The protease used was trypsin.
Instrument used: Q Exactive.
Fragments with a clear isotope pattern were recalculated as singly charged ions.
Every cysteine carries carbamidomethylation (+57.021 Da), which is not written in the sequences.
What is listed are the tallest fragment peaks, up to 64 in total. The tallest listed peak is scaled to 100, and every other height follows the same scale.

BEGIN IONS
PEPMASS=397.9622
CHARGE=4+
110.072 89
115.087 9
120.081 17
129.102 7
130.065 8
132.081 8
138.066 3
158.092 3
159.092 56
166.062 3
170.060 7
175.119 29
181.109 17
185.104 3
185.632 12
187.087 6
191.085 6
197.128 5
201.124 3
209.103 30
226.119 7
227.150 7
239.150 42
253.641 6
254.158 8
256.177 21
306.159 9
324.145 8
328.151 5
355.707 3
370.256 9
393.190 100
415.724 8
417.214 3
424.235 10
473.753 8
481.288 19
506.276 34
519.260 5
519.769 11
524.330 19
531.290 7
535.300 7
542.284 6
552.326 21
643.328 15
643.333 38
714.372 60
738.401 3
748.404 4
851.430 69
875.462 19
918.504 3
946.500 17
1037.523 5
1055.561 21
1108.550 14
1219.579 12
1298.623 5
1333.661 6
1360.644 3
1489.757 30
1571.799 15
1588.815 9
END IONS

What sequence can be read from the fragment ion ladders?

The precursor's neutral mass is 1587.820 Da, given m/z 397.9622 and charge 4+.

y ladder, read from the C-terminal end, beginning with water plus a proton (19.018):
y1 175.119: +156.101 = R
y2 306.159: +131.040 = M
y3 393.190: +87.031 = S
y4 506.276: +113.086 = L/I
y5 643.333: +137.057 = H
y6 714.372: +71.039 = A
y7 851.430: +137.058 = H
y9 1108.550: +257.120 = a gap that fits A + W, or E + K, or E + Q (order open)
y11 1333.661: +225.111 = a gap that fits P + Q (order open)
y12 1489.757: +156.096 = R
Last y ion to MH+: 99.07 = V

b ladder, read from the N-terminal end, beginning with a proton (1.007):
b2 256.177: +255.170 = a gap that fits R + V (order open)
b4 481.288: +225.111 = a gap that fits P + Q (order open)
b5 552.326: +71.038 = A
b6 738.401: +186.075 = W
b7 875.462: +137.061 = H
b8 946.500: +71.038 = A

From these steps alone: VR{225.111}AWHAHLSMR. Any L could be I.

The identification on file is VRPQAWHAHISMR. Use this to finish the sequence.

- PQ: calculated 225.111, observed 225.111
The whole peptide comes to 1587.820 Da, against 1587.820 measured.

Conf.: confident, 99%
Assigned peaks: 110.072 imm H, 120.081 b2-NH3 2+, 158.092 y1-NH3, 159.092 imm W, 175.119 y1, 181.109 HA-CO internal, 201.124 IS internal, 209.103 HA internal, 226.119 PQ internal, 239.150 b2-NH3, 253.641 y4 2+, 256.177 b2, 306.159 y2, 324.145 WH internal, 393.190 y3, 417.214 y7-H2O 2+, 473.753 b8 2+, 481.288 b4, 506.276 y4, 519.260 y8 2+, 524.330 a5, 535.300 b5-NH3, 542.284 b9 2+, 552.326 b5, 643.333 y5, 714.372 y6, 738.401 b6, 851.430 y7, 875.462 b7, 918.504 a8, 946.500 b8, 1108.550 y9, 1219.579 y10-NH3, 1333.661 y11, 1489.757 y12